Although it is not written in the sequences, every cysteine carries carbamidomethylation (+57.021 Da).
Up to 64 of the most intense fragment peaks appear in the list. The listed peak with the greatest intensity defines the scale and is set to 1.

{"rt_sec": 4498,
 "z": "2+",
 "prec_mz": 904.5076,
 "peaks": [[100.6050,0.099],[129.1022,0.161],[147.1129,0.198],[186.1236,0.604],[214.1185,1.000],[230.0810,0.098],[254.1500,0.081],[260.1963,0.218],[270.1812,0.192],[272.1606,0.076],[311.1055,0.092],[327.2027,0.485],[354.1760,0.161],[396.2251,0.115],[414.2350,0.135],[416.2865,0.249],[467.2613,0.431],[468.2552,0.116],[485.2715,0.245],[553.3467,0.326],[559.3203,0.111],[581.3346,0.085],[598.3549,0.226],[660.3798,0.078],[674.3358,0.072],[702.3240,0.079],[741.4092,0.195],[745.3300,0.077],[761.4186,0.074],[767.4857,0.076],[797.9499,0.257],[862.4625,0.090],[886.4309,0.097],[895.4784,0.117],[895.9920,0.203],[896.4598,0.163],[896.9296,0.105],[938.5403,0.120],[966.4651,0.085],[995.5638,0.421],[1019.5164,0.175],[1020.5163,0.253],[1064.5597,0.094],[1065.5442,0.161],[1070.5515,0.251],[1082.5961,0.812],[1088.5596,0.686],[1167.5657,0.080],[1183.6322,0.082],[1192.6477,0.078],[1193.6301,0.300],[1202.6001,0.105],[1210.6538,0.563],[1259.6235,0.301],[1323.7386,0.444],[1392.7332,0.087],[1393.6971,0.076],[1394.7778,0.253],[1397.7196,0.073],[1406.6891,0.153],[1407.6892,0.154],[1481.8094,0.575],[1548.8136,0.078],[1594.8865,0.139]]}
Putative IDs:
#1 NVISALQSGGNTIHGVLK [likely]
#2 NVISALQSGGNTLHGVLK [unlikely]
Leucine and isoleucine cannot be told apart here.
Measured neutral mass: 1807.001 Da
Peaks accounted for for the leading candidate: y1-H2O 129.1022; y1 147.1129; a2 186.1236; b2 214.1185; int ISA-H2O 254.1500; y2 260.1963; int ISA 272.1606; b3 327.2027; b4-H2O 396.2251; b4 414.2350; y4 416.2865; b5-H2O 467.2613; b5 485.2715; y5 553.3467; b6-NH3 581.3346; b6 598.3549; y15++ 741.4092; y16++ 797.9499; parent-NH3++ 895.9920; y9 938.5403; y10 995.5638; y11 1082.5961; y12-H2O 1192.6477; y12-NH3 1193.6301; y12 1210.6538; y13 1323.7386; b14 1392.7332; y14 1394.7778; y15 1481.8094; b16 1548.8136; y16 1594.8865
Likely interfering peptide: IGVMFGNPETTTGGNALK [z=2] - b3 270.1812; y6 559.3203; y8 761.4186; y9 862.4625; y11 1088.5596; y12 1202.6001; y13 1259.6235; y14 1406.6891

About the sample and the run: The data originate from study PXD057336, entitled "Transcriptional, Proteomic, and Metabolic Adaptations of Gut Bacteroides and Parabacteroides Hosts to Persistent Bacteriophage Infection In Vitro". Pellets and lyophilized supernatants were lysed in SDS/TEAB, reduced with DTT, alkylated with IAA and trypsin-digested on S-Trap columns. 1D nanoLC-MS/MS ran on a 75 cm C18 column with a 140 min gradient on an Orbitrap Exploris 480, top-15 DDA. Cleavage enzyme: trypsin. Setup: Orbitrap Exploris 480, HCD.